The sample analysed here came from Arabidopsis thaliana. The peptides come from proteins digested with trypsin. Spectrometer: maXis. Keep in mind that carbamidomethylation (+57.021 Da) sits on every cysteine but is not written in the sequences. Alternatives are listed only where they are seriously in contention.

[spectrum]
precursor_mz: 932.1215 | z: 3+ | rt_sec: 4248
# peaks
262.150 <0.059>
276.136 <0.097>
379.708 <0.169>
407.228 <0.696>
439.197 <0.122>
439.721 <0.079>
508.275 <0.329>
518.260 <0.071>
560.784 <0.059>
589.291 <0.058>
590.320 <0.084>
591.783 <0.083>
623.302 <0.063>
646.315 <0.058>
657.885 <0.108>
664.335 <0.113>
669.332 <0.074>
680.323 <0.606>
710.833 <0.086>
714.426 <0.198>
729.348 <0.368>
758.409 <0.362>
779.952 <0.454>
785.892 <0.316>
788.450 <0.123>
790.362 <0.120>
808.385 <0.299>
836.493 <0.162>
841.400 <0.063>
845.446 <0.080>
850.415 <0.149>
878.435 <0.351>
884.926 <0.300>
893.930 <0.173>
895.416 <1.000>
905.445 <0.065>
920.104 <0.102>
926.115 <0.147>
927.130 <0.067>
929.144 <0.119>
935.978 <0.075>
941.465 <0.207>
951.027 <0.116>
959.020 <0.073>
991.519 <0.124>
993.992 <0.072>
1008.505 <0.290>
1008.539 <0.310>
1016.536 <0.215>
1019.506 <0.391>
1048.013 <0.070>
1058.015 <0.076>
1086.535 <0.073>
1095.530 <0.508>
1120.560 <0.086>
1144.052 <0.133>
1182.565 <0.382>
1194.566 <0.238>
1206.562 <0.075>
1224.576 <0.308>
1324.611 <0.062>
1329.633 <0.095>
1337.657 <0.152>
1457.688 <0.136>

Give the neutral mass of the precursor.
2793.343 Da, from (m/z − 1.00728) × 3.

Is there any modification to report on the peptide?
No modifications to list.

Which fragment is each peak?
| m/z | ion |
|---|---|
| 407.228 | y3 +PYK |
| 508.275 | y4 +T |
| 623.302 | y5 +D |
| 680.323 | y6 +G |
| 808.385 | y7 +Q |
| 895.416 | y8 +S |
| 1008.505 | y9 +L |
| 1095.530 | y10 +S |
| 1224.576 | y11 +E |
| 1337.657 | y12 +L |
| 669.332 | y12^2+ |
| 1019.506 | b9 |
| 1182.565 | b10 +Y |
| 591.783 | b10^2+ |
| 1329.633 | b11 +F |
| 1457.688 | b12 +Q |
| 729.348 | b12^2+ |
| 785.892 | b13^2+ +L |
| 850.415 | b14^2+ +E |
| 893.930 | b15^2+ +S |
| 993.992 | b17^2+ +LS |
| 1058.015 | b18^2+ +Q |
| 1086.535 | b19^2+ +G |
| 1144.052 | b20^2+ +D |
| 1194.566 | b21^2+ +T |
| 1324.611 | b23^2+ +PY |
| 790.362 | y7-18 |
| 1206.562 | y11-18 |
| 841.400 | b14-18^2+ |
| 884.926 | b15-18^2+ |
| 941.465 | b16-18^2+ |
| 926.115 | parent-18^3+ |
| 276.136 | int FQ |
| 439.197 | int YFQ |
| 518.260 | int FQLE |

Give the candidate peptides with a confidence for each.
1) KGFETLDEVYFQLESLSQGDTPYK (almost certain, 99%)

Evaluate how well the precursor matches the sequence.
A theoretical m/z of 932.1201 puts the error at +1.5 ppm.

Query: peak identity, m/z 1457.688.
What appears at m/z 1457.688 is b12, namely the first 12 residues (KGFETLDEVYFQ), charge 1+.

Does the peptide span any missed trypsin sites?
Missed cleavage count: 1; located after K1.